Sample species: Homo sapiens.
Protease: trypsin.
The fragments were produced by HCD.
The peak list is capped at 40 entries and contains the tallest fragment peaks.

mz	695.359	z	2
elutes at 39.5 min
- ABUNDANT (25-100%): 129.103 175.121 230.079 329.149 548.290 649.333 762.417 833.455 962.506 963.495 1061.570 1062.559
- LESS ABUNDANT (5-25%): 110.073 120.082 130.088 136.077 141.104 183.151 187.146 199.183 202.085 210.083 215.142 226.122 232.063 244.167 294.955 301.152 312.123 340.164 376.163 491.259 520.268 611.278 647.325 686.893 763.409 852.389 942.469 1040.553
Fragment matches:
y1: 175.121
int. LT-CO: 187.146
a2: 202.085
int. LT: 215.142
b2: 230.079
a3: 301.152
b3-NH3: 312.123
b3: 329.149
y5: 491.259
b6-NH3: 611.278
y7: 649.333
y8: 762.417
y9: 833.455
y10: 962.506
y11: 1061.570
Best candidate: NDVVEALTGSAASR (confidence 0.99)
Formula: C56H96N18O23
Calculated monoisotopic mass: 1388.6896 Da
Cleavages seen: 8 of 13
Protein match: Centriole and centriolar satellite protein OFD1 (OFD1, O75665)
Protein positions: 711-724
Protein's organism: Homo sapiens